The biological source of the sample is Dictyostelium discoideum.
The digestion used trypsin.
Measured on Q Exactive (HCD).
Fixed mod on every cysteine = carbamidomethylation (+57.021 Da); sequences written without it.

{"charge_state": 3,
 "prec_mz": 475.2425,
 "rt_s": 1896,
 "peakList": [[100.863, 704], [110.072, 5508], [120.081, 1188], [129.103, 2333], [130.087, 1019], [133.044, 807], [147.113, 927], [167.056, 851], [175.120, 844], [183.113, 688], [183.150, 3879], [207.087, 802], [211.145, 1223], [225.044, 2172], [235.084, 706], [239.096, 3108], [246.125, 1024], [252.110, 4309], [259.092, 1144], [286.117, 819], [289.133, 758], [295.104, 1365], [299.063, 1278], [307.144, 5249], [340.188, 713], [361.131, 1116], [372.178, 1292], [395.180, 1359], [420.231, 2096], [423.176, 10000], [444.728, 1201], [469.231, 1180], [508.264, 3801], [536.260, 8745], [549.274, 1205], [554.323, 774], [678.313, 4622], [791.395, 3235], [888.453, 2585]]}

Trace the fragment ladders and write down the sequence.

A precursor at m/z 475.2425 with charge 3+ means a neutral mass of 1422.706 Da.

y series, reading in from the C-terminus, initial value water plus a proton (19.018):
y1 147.113: +128.095 = K
y2 307.144: +160.031 = C(+57.02)
y3 420.231: +113.087 = L/I
y4 549.274: +129.043 = E
y5 678.313: +129.039 = E
y6 791.395: +113.082 = L/I
y7 888.453: +97.058 = P
Delta mass, final y ion to intact peptide (MH+): 535.26 = a gap, left open

Starting from a proton (1.007), the b series reads from the N-terminus:
b2 252.110: +251.103 = a gap consistent with H + N
b4 423.176: +171.066 = a gap consistent with G + N
b5 536.260: +113.084 = L/I

Reading, N- to C-terminus: (251.103 Da)(171.066 Da)LPLEELCK (unresolved stretches are given as masses). I and L are not distinguished.

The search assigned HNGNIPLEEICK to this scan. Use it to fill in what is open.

251.103 = HN (calculated 251.102)
171.066 = GN (calculated 171.064)
Its calculated mass is 1422.693 Da, and the precursor gives 1422.706.

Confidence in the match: 99%
Fragment annotation: imm(H) at 110.072; y1-H2O at 129.103; y1-NH3 at 130.087; imm(C(cam)) at 133.044; y1 at 147.113; int IP-CO at 183.150; int IP at 211.145; b2-NH3 at 235.084; b2 at 252.110; int EE at 259.092; int NGN at 286.117; y2-H2O at 289.133; y2 at 307.144; int PLE at 340.188; int LEE at 372.178; a4 at 395.180; y3 at 420.231; b4 at 423.176; y7^2+ at 444.728; precursor-H2O^3+ at 469.231; a5 at 508.264; b5 at 536.260; y4 at 549.274; y5 at 678.313; y6 at 791.395; y7 at 888.453